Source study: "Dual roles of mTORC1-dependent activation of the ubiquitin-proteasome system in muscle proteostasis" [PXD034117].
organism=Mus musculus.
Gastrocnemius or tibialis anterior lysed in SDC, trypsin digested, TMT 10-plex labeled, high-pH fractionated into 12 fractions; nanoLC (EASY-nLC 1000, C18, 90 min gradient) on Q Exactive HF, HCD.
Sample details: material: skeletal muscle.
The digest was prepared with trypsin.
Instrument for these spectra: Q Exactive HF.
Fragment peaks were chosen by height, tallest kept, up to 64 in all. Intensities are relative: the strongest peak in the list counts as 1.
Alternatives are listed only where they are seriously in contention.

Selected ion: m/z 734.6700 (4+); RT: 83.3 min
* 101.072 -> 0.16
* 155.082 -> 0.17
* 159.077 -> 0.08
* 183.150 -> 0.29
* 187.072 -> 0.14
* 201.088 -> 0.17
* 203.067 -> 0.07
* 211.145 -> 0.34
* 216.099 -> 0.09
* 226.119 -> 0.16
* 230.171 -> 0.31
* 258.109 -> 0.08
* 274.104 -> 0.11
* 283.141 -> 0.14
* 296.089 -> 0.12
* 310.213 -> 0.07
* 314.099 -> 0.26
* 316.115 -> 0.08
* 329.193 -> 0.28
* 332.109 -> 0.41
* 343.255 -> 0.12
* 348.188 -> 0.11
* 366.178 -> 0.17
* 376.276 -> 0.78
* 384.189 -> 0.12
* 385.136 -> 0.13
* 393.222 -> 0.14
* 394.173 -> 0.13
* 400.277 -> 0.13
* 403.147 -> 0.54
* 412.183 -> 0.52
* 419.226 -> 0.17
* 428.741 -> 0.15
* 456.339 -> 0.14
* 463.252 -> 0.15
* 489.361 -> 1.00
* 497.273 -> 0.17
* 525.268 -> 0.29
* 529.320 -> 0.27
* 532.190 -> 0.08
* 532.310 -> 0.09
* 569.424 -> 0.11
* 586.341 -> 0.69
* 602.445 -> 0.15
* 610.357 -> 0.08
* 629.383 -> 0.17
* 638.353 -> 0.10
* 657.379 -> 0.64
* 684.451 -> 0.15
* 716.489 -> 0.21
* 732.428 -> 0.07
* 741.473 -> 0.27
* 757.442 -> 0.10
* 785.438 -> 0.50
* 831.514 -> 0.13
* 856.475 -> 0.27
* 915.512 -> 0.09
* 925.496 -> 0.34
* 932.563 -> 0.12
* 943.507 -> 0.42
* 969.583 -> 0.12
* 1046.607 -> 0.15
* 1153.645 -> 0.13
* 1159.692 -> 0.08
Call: (tmt)-GIEGAQASPLVPGAGEIINTDNIIK(tmt) [99%]
Elemental formula: C124[13C]8H221N31[15N]2O41
Protein match: ATP-binding cassette sub-family D member 3 (Abcd3, P55096)
Position in protein: 417-441
Order not shown by the fragments: G1-I2, P9-L10, V11-I17
Peak assignments: 376.276 -> y1, 489.361 -> y2, 602.445 -> y3, 716.489 -> y4, 831.514 -> y5, 932.563 -> y6, 1046.607 -> y7, 1159.692 -> y8, 400.277 -> b2, 529.320 -> b3, 586.341 -> b4, 657.379 -> b5, 785.438 -> b6, 856.475 -> b7, 943.507 -> b8, 1153.645 -> b10, 925.496 -> b8-H2O, 629.383 -> a5, 757.442 -> a6, 915.512 -> a8, 155.082 -> int. PG, 159.077 -> int. AS, 183.150 -> int. PL-CO, 187.072 -> int. EG, 211.145 -> int. PL, 216.099 -> int. NT, 226.119 -> int. PGA, 258.109 -> int. EGA, 283.141 -> int. PGAG, 310.213 -> int. PLV, 384.189 -> int. QASP, 412.183 -> int. PGAGE, 525.268 -> int. PGAGEI, 101.072 -> Q immonium, 230.171 -> tag ion